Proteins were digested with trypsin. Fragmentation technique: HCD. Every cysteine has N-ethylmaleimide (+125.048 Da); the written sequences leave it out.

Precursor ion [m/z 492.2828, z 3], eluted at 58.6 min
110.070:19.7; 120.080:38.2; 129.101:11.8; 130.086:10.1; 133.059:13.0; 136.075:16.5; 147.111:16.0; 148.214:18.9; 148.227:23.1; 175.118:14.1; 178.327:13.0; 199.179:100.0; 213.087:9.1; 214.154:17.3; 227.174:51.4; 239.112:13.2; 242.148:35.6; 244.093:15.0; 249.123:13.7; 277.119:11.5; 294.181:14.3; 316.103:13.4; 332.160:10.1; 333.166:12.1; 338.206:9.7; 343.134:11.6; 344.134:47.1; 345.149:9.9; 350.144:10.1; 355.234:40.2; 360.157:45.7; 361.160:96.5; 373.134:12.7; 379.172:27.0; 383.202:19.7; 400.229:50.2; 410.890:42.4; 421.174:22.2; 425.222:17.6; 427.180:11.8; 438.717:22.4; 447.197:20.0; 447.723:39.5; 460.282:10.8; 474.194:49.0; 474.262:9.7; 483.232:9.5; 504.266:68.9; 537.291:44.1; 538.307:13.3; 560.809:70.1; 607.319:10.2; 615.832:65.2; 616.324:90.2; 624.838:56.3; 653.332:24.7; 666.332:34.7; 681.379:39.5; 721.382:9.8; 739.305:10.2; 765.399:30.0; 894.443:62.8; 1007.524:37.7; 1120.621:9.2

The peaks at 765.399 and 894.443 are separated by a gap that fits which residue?
That is a gap of 129.044, so it matches glutamate (E) (residue mass 129.043).

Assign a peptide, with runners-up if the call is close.
ILQLIEVEHPAGR
ID confidence: confident, 99%

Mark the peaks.
y1 +R 175.118, y4 +PAG 400.229, y5 +H 537.291, y6 +E 666.332, y7 +V 765.399, y7 2+ 383.202, y8 +E 894.443, y8 2+ 447.723, y9 +I 1007.524, y9 2+ 504.266, y10 +L 1120.621, y10 2+ 560.809, y11 2+ +Q 624.838, y12 2+ +L 681.379, b2 +IL 227.174, b3 +Q 355.234, b9 2+ 538.307, y8-H2O 2+ 438.717, y11-H2O 2+ 615.832, y11-NH3 2+ 616.324, b3-NH3 338.206, a2 199.179, int(LQ-CO) 214.154, int(LQ) 242.148, immonium H 110.070